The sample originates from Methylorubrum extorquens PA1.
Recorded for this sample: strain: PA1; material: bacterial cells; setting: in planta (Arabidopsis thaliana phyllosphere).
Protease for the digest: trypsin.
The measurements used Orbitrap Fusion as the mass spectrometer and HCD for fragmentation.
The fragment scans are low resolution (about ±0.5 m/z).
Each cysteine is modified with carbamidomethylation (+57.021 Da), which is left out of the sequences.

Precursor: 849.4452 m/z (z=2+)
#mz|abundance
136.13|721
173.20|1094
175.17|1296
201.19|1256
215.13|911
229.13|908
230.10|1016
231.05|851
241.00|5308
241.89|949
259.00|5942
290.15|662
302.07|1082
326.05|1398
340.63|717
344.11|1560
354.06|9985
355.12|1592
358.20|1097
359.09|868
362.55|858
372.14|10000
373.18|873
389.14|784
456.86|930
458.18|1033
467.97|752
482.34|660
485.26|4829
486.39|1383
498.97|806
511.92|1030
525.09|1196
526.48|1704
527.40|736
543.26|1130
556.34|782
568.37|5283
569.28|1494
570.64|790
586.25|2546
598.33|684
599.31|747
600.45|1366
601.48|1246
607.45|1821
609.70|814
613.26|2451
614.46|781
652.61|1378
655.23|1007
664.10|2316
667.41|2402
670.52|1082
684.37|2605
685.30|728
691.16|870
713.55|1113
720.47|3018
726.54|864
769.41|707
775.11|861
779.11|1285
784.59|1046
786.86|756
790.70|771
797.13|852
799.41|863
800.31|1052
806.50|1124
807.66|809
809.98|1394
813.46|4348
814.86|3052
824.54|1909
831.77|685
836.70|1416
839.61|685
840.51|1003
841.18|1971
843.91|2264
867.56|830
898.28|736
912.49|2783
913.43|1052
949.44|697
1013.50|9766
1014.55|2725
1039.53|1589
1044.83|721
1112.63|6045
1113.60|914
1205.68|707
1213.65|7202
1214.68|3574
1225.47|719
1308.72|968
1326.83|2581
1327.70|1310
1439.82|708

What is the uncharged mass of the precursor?
It is 1696.876 Da, since (m/z − 1.00728) × 2 gives that value.

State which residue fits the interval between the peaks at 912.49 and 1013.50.
They sit 101.01 apart, and that matches threonine (T) (residue mass 101.05).

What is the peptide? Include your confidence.
(+43.01)-GGTLLTVTVEASHVDR
ID confidence: 90%
Other possibilities: none

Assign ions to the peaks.
y1 at 175.17, b3-H2O at 241.00, b3 at 259.00, y2 at 290.15, a4 at 344.11, b4 at 372.14, b4 M+1 at 373.18, y3 at 389.14, y8²⁺ at 456.86, b5 at 485.26, b5 M+1 at 486.39, b6-H2O at 568.37, b6-H2O M+1 at 569.28, b6 at 586.25, y11-H2O²⁺ at 598.33, y11²⁺ at 607.45, y5 at 613.26, y5 M+1 at 614.46, y12²⁺ at 664.10, b7-H2O at 667.41, y6 at 684.37, y13²⁺ at 720.47, b8-NH3 at 769.41, y15²⁺ at 799.41, y7 at 813.46, parent-H2O²⁺ at 840.51, b9-H2O at 867.56, y8 at 912.49, y8 M+1 at 913.43, y9 at 1013.50, y10 at 1112.63, y10 M+1 at 1113.60, y11 at 1213.65, y11 M+1 at 1214.68, y12-H2O at 1308.72, y12 at 1326.83, y12 M+1 at 1327.70, y13 at 1439.82